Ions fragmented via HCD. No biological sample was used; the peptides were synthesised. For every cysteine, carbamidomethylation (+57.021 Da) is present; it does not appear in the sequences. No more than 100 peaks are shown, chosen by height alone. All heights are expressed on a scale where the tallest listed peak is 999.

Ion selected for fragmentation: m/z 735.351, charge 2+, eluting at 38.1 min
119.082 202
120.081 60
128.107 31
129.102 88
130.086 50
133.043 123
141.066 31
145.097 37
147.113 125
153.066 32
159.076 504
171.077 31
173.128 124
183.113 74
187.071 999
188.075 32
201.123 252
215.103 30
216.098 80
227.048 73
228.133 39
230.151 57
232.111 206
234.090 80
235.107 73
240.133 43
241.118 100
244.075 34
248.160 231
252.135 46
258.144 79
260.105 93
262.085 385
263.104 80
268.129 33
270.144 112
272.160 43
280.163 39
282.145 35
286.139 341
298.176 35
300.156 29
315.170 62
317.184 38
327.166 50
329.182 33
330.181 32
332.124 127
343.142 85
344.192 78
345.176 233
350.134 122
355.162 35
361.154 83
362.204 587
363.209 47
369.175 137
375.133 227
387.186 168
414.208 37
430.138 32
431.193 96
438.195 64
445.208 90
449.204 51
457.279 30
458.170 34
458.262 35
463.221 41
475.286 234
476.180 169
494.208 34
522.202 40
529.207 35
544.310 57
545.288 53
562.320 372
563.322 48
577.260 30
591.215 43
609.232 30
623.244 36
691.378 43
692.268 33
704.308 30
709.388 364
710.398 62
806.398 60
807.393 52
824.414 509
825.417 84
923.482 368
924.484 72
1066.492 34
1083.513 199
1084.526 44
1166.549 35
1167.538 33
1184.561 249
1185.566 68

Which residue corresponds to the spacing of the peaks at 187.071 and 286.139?
Delta = 99.068; match: valine (V) (residue mass 99.068).

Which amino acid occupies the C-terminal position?
Lysine, symbol K.

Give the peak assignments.
147.11 y1+; 248.16 y2+; 362.20 y3+; 475.29 y4+; 562.32 y5+; 709.39 y6+; 824.41 y7+; 923.48 y8+; 1083.51 y9+; 1184.56 y10+; 187.07 b2+; 286.14 b3+; 387.19 b4+; 129.10 y1-H2O+; 130.09 y1-NH3+; 230.15 y2-H2O+; 344.19 y3-H2O+; 345.18 y3-NH3+; 457.28 y4-H2O+; 458.26 y4-NH3+; 544.31 y5-H2O+; 545.29 y5-NH3+; 691.38 y6-H2O+; 806.40 y7-H2O+; 1066.49 y9-NH3+; 1166.55 y10-H2O+; 1167.54 y10-NH3+; 268.13 b3-H2O+; 369.18 b4-H2O+; 529.21 b5-H2O+; 159.08 a2+; 258.14 a3+; 173.13 internal VT-CO; 183.11 internal VT-H2O; 201.12 internal VT; 215.10 internal VD; 216.10 internal NT; 228.13 internal IN; 232.11 internal CV-CO; 234.09 internal TC-CO; 235.11 internal FS; 244.08 internal TC-H2O; 260.11 internal CV; 262.09 internal TC; 263.10 internal DF; 272.16 internal AVT; 329.18 internal INT; 332.12 internal DFS-H2O; 343.14 internal VTC-H2O; 350.13 internal DFS; 361.15 internal VTC; 375.13 internal CVD; 449.20 internal VDFS; 463.22 internal DFSI; 476.18 internal TCVD; 522.20 internal CVDF; 120.08 F immonium; 133.04 C(cam) immonium; 188.08 b2+ M+1; 363.21 y3+ M+1; 563.32 y5+ M+1; 825.42 y7+ M+1; 924.48 y8+ M+1; 1084.53 y9+ M+1; 1185.57 y10+ M+1

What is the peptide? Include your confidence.
DAVTCVDFSINTK - 0.99

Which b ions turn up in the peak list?
b2, b3 and b4.